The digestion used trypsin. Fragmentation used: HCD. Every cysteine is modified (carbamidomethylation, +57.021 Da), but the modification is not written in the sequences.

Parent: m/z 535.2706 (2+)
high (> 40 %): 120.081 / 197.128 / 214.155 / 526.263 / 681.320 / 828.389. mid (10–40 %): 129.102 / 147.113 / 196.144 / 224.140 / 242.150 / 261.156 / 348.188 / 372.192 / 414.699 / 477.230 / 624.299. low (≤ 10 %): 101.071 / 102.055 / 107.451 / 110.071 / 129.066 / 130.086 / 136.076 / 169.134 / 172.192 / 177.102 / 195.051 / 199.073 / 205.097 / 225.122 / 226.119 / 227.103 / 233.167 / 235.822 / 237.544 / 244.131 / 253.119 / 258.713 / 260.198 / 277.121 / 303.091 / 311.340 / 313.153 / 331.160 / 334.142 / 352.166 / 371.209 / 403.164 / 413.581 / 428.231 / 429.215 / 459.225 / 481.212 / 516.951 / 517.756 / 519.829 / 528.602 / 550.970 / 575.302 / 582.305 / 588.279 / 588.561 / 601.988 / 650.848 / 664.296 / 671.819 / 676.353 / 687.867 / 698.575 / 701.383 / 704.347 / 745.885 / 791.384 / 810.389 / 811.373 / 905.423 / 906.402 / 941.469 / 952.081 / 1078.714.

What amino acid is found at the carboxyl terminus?
Lysine (K).

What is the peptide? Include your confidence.
QIFGFESNK
Est. probability: 0.99

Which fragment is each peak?
a1 (101.071), immonium E (102.055), immonium F (120.081), y1-H2O (129.102), y1-NH3 (130.086), y1 (147.113), int(FG-CO) (177.102), int(FG) (205.097), a2 (214.155), b2-H2O (224.140), b2-NH3 (225.122), b2 (242.150), y2-NH3 (244.131), y2 (261.156), int(FE) (277.121), y3-NH3 (331.160), int(GFE) (334.142), y3 (348.188), int(FGF) (352.166), b3-H2O (371.209), b3-NH3 (372.192), y7 2+ (414.699), b4-H2O (428.231), b4-NH3 (429.215), y4-H2O (459.225), y4 (477.230), int(FGFE) (481.212), prec-H2O 2+ (526.263), b5-H2O (575.302), y5 (624.299), y6-NH3 (664.296), y6 (681.320), b6-H2O (704.347), y7 (828.389), b8-H2O (905.423), b8-NH3 (906.402), y8 (941.469)

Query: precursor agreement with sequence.
From the calculated m/z, 535.2693, an error of +2.5 ppm follows.

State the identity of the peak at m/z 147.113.
That peak, m/z 147.113, is y1: the last residue (K), charge 1+.

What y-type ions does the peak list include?
y1, y2, y3, y4, y5, y6, y7 and y8.

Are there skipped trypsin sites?
Missed sites: 0.